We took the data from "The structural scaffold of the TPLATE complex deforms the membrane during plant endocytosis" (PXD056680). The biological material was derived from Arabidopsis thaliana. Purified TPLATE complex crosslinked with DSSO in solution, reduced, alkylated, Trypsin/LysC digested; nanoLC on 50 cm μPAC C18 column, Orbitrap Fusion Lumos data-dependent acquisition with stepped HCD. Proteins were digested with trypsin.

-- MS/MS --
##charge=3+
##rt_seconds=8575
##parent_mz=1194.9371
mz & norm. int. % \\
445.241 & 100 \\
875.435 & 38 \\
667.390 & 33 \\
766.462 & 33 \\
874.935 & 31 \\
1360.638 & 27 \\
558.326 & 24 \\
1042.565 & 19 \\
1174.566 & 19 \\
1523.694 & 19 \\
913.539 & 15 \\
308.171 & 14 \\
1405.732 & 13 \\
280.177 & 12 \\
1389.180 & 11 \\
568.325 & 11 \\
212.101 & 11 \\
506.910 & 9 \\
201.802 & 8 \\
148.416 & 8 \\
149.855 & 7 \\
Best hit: H[Carbamidomethyl]LFLVVFEFSGATNEVVLYWENTGSQLPNSK - long shot; [Carbamidomethyl]-HLFLVVFEFSGATNEVVLYWENTGSQLPNSK - long shot
The doubt is over which residue is modified.
Observed mass: 3581.789 Da
Peak labels for the first candidate:
  212.101 int. PN
  280.177 a2
  308.171 b2
  445.241 y4
  558.326 y5
  568.325 b4
  667.390 b5
  766.462 b6
  874.935 b15(2+)
  875.435 b15(2+) M+1
  913.539 b7
  1042.565 b8
  1174.566 y11
  1360.638 y12
  1523.694 y13